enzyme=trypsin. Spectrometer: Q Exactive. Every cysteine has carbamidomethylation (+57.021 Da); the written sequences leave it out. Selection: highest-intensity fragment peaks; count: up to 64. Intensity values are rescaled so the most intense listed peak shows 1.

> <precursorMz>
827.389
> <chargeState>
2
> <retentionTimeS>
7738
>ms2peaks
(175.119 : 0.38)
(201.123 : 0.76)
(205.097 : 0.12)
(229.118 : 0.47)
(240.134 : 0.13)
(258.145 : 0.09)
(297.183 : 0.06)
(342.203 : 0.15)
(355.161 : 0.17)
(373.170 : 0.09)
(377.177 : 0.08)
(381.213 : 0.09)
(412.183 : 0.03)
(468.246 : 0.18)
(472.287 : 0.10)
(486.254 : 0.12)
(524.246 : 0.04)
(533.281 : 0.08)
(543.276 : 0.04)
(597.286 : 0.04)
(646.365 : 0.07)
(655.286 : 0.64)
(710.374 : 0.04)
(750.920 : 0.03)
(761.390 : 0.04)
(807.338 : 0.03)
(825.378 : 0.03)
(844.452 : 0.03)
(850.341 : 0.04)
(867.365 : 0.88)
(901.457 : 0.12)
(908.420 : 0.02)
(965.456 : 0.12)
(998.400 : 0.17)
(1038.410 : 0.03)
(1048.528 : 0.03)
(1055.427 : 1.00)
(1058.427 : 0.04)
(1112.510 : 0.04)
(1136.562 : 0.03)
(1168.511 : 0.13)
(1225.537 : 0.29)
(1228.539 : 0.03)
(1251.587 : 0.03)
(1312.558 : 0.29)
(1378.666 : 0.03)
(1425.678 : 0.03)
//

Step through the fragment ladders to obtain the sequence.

The neutral mass is 1652.763 Da for the 2+ precursor at m/z 827.389.

Beginning at water plus a proton (19.018), read the y ions from the C-terminus:
y1 175.119: +156.101 = R
y3 377.177: +202.058 = tentatively A + M, or D + S, order unknown
y4 524.246: +147.069 = F
y5 655.286: +131.040 = M
y7 867.365: +212.079 = tentatively D + P, order unknown
y8 998.400: +131.035 = M
y9 1055.427: +57.027 = G
y10 1168.511: +113.084 = L/I
y11 1225.537: +57.026 = G
y12 1312.558: +87.021 = S
Delta (MH+ - last y): 341.21 = a gap of unknown composition

Start at 1.007 (a proton) and follow the b series from the N-terminus:
b2 229.118: +228.111 = tentatively D + L/I, or E + V, or M + P, order unknown
b3 342.203: +113.085 = L/I
b5 486.254: +144.051 = tentatively G + S, order unknown

These steps get as far as [228.111 Da]LSGLGM[212.079 Da]MF[202.058 Da]R, leaving the gaps open. Each L may be isoleucine.

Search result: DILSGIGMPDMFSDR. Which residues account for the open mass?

DI weighs 228.111, for the gap of 228.111.
PD weighs 212.080, for the gap of 212.079.
SD weighs 202.059, for the gap of 202.058.
The peptide's calculated mass is 1652.754 Da.

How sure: 0.90
What each peak is:
  175.119 y1+
  377.177 y3+
  524.246 y4+
  655.286 y5+
  867.365 y7+
  998.400 y8+
  1055.427 y9+
  1168.511 y10+
  1225.537 y11+
  1312.558 y12+
  229.118 b2+
  342.203 b3+
  486.254 b5+
  850.341 y7-NH3+
  1038.410 y9-NH3+
  468.246 b5-H2O+
  1112.510 b11-H2O+
  201.123 a2+
  240.134 internal LSG-H2O
  258.145 internal LSG